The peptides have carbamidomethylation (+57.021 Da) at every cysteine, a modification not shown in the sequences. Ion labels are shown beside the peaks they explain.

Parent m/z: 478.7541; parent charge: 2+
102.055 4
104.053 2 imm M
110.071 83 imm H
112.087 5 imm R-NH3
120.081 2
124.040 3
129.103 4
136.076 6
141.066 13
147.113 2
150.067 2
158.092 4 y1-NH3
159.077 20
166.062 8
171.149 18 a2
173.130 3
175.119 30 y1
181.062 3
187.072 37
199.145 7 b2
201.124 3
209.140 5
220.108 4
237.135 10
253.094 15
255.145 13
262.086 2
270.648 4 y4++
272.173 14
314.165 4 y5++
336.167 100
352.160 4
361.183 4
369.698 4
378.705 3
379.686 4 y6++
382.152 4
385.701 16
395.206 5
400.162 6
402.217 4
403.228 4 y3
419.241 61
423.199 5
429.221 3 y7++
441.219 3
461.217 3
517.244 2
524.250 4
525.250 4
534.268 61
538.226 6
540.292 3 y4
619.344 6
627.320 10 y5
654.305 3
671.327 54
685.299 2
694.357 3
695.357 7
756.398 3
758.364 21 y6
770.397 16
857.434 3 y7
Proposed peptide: VVMSHLDR
Probability correct: 98%
Monoisotopic mass: 955.4909 Da; Precursor mass error: +2.8 ppm; Intensity explained: 27%; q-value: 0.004; Source protein: Phosphotriesterase-related protein (100526775, E5LAN2); Residues: 226-233; Measured neutral mass: 955.494 Da; Residues the ladder does not order: L6-D7
Further peaks fit a co-eluting peptide: GEVHDFPR (2+, m/z 478.73): b2 187.072, y2 272.173, y3 419.241, b4 423.199, y4 534.268, b5 538.226, y5 671.327, b6 685.299, y6 770.397

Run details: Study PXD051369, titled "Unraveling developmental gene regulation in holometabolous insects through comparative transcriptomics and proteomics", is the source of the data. Species of origin: Bombyx mori. Conditions of this sample: material: whole animal; time: pupa, day 3 post-pupation; stage: pupa. Proteolysis was carried out with trypsin. Measured on Orbitrap Exploris 480 (HCD).